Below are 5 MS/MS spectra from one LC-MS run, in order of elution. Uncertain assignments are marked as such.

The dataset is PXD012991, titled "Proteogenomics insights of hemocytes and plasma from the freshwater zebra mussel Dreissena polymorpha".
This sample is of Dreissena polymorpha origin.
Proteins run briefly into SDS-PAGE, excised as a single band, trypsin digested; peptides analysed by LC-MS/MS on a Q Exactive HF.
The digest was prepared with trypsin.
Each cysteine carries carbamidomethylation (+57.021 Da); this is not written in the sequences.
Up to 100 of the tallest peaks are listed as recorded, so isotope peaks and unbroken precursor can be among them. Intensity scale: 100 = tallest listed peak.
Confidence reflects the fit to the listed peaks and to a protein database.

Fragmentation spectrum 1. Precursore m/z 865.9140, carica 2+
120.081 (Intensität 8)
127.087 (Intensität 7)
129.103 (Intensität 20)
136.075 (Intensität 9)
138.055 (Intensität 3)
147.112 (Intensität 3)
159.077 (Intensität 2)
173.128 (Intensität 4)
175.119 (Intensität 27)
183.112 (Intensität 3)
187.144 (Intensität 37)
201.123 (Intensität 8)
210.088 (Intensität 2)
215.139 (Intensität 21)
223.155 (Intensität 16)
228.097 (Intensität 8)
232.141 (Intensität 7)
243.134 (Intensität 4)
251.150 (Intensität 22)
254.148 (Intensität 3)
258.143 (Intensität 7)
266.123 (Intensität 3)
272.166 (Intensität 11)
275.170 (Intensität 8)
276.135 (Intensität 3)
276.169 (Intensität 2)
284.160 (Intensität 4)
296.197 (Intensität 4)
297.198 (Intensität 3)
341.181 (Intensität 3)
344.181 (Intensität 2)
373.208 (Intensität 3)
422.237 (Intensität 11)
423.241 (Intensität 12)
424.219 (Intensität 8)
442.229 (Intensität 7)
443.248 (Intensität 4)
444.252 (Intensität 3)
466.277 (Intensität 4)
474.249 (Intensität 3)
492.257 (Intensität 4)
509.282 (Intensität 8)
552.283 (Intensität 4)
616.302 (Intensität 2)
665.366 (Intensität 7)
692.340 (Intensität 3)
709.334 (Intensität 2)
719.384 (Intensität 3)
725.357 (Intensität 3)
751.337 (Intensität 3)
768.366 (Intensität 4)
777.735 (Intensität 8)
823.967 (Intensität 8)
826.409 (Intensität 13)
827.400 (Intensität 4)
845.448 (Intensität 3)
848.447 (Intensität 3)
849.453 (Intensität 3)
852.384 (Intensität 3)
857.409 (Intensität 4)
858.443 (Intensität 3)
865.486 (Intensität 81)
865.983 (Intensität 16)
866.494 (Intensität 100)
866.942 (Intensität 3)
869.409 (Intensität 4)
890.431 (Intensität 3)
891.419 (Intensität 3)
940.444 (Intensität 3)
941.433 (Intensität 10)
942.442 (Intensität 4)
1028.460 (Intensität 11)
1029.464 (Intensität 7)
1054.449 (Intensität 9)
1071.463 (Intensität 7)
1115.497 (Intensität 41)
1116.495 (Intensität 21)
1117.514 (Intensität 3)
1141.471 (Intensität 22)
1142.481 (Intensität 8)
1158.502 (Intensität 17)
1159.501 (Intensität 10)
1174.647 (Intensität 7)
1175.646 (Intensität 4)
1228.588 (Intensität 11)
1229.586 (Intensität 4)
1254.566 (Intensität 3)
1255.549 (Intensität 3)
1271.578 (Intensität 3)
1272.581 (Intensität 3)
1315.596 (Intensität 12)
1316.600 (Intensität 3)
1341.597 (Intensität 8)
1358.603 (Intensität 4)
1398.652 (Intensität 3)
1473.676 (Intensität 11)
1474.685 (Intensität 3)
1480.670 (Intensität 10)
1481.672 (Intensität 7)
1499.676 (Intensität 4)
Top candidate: TLGTSISSDTSGDYK[Carbamyl]R
Estimated confidence: probable, 85%
Calculated monoisotopic mass: 1729.8119 Da
Matched intensity: 26%
Backbone bonds with an ion: 9 of 15
Protein match: Annexin (DPMN_036687, A0A9D4RP24)
Assigned peaks:
imm(Y)	136.075
y1	175.119
a2	187.144
b2	215.139
b3-H2O	254.148
b4	373.208
b5-H2O	442.229
y3-NH3	492.257
y3	509.282
y6-NH3	751.337
y6	768.366
y7-NH3	852.384
parent-NH3^2+	857.409
y7	869.409
y9-NH3	1054.449
y9	1071.463
y10-NH3	1141.471
y10-NH3 13C	1142.481
y10	1158.502
y10 13C	1159.501
y11-NH3	1254.566
y11	1271.578
y11 13C	1272.581
y12-NH3	1341.597
y12	1358.603
y14-NH3	1499.676

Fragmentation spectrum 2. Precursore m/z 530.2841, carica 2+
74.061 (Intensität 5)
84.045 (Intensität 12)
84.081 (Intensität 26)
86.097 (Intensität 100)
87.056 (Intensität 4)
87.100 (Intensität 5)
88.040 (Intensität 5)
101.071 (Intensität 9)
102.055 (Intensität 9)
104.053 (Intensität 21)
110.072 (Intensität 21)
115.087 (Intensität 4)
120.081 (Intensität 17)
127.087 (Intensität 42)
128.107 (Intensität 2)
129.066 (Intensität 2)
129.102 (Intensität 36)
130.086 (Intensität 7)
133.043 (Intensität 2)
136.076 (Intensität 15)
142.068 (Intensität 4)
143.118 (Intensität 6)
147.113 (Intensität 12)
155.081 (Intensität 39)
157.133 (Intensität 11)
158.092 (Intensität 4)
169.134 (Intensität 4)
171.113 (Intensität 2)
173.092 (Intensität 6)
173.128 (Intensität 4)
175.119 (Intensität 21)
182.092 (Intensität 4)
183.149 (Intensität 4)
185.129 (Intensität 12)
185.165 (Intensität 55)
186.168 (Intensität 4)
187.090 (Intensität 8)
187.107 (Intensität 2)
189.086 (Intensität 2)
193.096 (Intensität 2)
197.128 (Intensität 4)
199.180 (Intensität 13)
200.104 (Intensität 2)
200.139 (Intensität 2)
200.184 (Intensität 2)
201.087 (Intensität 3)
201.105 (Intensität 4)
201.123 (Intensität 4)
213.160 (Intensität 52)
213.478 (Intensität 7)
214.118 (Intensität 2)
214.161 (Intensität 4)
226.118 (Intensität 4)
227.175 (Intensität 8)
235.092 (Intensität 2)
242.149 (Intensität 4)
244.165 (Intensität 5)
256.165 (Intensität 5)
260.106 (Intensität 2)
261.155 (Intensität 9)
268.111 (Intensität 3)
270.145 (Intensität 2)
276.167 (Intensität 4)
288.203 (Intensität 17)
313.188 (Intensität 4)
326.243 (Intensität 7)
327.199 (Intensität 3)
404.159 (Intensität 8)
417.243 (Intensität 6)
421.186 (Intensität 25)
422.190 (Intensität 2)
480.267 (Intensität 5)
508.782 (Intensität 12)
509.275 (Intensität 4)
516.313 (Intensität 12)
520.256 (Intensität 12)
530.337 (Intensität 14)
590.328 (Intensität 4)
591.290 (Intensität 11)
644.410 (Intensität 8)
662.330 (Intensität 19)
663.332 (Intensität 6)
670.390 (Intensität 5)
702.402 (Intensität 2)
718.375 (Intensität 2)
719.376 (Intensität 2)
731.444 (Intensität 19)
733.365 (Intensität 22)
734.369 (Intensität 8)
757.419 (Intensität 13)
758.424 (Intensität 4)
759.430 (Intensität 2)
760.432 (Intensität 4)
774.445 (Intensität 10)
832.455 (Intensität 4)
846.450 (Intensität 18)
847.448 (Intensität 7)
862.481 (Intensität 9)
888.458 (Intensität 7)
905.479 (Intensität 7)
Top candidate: GPMSK[Carbamyl]VELR
Estimated confidence: probable, 90%
Calculated monoisotopic mass: 1058.5543 Da
Matched intensity: 33%
Backbone bonds with an ion: 6 of 8
Protein match: Copine-3 (DPMN_171158, A0A9D4E171)
Assigned peaks:
imm(E-H2O)	84.045
imm(L/I)	86.097
imm(L/I) 13C	87.100
imm(E)	102.055
imm(M)	104.053
a2	127.087
b2	155.081
y1-NH3	158.092
y1	175.119
b3-H2O	268.111
y2	288.203
y3	417.243
y4	516.313
y5-NH3	670.390
y6-NH3	757.419
y6-NH3 13C	758.424
y6-NH3 13C2	759.430
y6	774.445
y7-NH3	888.458
y7	905.479

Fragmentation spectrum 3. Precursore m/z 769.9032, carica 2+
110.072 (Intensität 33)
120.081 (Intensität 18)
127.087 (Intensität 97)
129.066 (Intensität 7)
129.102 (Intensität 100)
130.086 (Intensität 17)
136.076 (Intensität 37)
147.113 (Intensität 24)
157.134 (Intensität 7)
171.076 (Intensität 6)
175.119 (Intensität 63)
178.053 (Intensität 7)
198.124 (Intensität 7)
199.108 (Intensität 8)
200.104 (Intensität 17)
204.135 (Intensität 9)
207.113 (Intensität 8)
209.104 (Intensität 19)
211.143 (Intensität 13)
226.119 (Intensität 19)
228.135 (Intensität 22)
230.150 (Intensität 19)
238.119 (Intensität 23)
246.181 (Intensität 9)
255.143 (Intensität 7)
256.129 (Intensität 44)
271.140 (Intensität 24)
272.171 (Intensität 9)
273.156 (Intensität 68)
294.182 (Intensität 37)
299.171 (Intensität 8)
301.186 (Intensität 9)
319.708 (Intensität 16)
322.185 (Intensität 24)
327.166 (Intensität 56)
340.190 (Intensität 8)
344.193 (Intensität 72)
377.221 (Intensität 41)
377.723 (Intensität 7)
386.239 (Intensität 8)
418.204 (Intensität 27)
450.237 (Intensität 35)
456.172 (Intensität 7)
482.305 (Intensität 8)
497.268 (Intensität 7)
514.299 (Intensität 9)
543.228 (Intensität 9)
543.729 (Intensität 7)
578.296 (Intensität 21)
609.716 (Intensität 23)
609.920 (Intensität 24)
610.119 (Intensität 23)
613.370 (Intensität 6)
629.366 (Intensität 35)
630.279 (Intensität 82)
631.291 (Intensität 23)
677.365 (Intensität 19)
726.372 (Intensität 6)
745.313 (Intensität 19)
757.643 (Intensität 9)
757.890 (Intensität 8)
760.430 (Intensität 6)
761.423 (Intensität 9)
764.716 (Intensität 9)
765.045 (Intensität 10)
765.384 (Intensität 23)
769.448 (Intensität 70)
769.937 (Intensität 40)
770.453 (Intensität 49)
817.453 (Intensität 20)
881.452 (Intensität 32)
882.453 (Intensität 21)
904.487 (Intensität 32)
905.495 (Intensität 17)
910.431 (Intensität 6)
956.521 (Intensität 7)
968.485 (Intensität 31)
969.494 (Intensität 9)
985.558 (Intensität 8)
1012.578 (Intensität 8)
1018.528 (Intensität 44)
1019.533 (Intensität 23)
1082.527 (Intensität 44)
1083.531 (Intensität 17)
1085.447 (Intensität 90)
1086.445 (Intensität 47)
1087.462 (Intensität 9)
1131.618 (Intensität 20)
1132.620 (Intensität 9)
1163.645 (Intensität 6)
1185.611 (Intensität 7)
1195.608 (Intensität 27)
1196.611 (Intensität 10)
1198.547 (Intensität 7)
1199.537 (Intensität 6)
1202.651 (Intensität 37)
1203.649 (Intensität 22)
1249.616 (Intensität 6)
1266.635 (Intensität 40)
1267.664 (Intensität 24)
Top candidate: TK[Carbamyl]ALNSGFVQGM[Oxidation]VK
Estimated confidence: probable, 90%
Calculated monoisotopic mass: 1537.7923 Da
Matched intensity: 41%
Backbone bonds with an ion: 10 of 13
Protein match: Thiaminase-2/PQQC domain-containing protein (DPMN_125119, A0A9D4GTD5)
Assigned peaks:
imm(F)	120.081
y1-H2O	129.102
y1-NH3	130.086
y1	147.113
y2	246.181
b2-H2O	255.143
b2-NH3	256.129
b2	273.156
internal-ALN	299.171
b3-NH3	327.166
b3	344.193
y4-CH4SO	386.239
y4	450.237
y5-CH4SO	514.299
y5	578.296
y6-CH4SO	613.370
y6	677.365
y7-CH4SO	760.430
y8-CH4SO	817.453
y8	881.452
y8 13C	882.453
y9-CH4SO	904.487
y9-CH4SO 13C	905.495
y9	968.485
y9 13C	969.494
y10-CH4SO	1018.528
y10-CH4SO 13C	1019.533
y10	1082.527
y10 13C	1083.531
y11-CH4SO	1131.618
y11-CH4SO 13C	1132.620
y11	1195.608
y11 13C	1196.611
y12-CH4SO	1202.651
y12-CH4SO 13C	1203.649
y12-NH3	1249.616

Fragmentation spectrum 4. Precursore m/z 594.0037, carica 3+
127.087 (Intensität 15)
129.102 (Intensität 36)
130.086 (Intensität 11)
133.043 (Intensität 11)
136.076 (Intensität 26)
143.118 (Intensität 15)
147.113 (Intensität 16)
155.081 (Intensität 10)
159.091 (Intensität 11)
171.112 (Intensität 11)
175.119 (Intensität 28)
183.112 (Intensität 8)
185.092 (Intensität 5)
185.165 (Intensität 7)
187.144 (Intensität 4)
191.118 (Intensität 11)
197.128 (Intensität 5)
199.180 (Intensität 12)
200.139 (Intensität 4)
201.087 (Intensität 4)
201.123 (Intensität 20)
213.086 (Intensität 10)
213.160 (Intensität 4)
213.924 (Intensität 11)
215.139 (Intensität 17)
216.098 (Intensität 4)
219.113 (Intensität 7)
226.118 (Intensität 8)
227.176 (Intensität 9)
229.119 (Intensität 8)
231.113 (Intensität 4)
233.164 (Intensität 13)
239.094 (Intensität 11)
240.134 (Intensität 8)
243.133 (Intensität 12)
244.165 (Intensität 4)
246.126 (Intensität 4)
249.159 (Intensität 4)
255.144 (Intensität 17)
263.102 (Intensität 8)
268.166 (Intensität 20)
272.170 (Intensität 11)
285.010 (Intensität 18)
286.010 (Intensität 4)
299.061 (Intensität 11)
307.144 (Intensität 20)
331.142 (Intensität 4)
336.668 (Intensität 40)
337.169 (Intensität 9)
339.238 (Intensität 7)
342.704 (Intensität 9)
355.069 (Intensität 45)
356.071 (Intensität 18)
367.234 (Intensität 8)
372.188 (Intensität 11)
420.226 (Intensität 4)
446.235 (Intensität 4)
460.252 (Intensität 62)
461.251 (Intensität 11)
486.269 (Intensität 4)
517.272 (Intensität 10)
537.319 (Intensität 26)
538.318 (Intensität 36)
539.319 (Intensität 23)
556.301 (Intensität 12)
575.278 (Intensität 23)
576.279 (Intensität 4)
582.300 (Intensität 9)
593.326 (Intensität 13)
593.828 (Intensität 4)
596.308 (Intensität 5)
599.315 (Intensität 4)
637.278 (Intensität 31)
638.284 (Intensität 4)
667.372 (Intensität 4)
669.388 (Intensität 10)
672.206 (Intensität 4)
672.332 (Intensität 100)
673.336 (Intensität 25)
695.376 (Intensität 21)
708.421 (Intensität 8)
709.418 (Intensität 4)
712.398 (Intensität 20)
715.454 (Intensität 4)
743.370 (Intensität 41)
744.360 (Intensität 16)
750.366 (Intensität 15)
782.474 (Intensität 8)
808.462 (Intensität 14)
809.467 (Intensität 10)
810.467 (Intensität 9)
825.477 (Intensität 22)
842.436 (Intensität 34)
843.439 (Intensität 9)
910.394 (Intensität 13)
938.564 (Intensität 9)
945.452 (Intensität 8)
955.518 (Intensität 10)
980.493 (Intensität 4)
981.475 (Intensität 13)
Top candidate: VAAEK[Carbamyl]GIILVAPDTSPR
Estimated confidence: probable, 90%
Calculated monoisotopic mass: 1778.9890 Da
Matched intensity: 42%
Backbone bonds with an ion: 11 of 16
Protein match: S-formylglutathione hydrolase (DPMN_143380, A0A9D4JJM2)
Assigned peaks:
a2	143.118
b2	171.112
y1	175.119
y2-NH3	255.144
internal-VAP	268.166
y2	272.170
y6^2+	336.668
y6^2+ 13C	337.169
y7^2+	372.188
y4	460.252
y4 13C	461.251
y5	575.278
y5 13C	576.279
b6	599.315
y6	672.332
y6 13C	673.336
b7-NH3	695.376
b7	712.398
y7	743.370
b8-NH3	808.462
b8-NH3 13C	809.467
b8-NH3 13C2	810.467
b8	825.477
y8	842.436
y8 13C	843.439
b9	938.564
y9	955.518

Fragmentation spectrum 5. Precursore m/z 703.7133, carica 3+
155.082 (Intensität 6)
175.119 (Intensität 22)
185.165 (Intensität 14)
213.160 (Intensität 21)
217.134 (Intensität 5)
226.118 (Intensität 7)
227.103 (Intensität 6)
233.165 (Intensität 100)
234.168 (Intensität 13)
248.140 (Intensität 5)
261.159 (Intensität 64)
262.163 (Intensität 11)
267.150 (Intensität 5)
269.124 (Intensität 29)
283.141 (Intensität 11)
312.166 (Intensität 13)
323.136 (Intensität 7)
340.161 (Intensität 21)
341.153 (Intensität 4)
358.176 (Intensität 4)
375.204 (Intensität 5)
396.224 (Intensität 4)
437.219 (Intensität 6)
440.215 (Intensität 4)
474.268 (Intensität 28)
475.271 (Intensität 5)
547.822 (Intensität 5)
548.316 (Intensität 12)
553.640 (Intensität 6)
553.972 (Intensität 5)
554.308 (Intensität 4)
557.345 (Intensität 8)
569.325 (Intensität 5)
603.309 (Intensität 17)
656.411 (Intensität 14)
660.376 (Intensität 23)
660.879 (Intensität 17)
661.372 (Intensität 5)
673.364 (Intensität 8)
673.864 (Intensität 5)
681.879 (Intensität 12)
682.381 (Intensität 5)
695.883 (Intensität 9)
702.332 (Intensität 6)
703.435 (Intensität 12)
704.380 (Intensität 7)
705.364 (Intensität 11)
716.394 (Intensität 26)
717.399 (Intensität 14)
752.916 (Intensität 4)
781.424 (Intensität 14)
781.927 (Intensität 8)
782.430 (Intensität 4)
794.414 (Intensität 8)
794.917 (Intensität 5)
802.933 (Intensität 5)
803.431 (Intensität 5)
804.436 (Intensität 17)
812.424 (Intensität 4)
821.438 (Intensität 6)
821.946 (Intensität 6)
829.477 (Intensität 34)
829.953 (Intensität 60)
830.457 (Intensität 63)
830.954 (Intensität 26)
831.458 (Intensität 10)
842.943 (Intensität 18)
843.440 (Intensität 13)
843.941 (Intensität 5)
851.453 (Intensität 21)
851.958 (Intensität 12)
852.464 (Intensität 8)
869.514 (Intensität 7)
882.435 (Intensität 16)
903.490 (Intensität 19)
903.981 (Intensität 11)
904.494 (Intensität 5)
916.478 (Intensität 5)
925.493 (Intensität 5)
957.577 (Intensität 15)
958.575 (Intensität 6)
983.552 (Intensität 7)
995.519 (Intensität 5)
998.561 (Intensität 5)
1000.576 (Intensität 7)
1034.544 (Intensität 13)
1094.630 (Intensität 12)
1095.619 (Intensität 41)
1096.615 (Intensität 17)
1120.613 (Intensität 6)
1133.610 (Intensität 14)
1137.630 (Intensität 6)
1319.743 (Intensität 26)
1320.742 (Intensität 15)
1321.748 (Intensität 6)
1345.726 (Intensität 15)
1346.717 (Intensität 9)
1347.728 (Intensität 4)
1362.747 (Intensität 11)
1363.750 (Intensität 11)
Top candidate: [Carbamyl]-IFFPGNAPQHKILEGLER
Estimated confidence: uncertain, 55%
Assigned peaks:
y1	175.119
internal-PGN	269.124
internal-NAP	283.141
internal-PGNA	340.161
y4	474.268
y4 13C	475.271
y9^2+	547.822
y15^3+	553.640
y15^3+ 13C	553.972
y15^3+ 13C2	554.308
y5	603.309
y11^2+	660.376
y11^2+ 13C	660.879
y6	716.394
y6 13C	717.399
y13^2+	752.916
y14^2+	781.424
y14^2+ 13C	781.927
y14^2+ 13C2	782.430
y15-NH3^2+	821.438
y15-NH3^2+ 13C	821.946
y7	829.477
y15^2+	829.953
y15^2+ 13C	830.457
y15^2+ 13C2	830.954
y15^2+ 13C3	831.458
b16^2+	903.490
y8	957.577
y8 13C	958.575
y9	1094.630
y11	1319.743
y11 13C	1320.742
y11 13C2	1321.748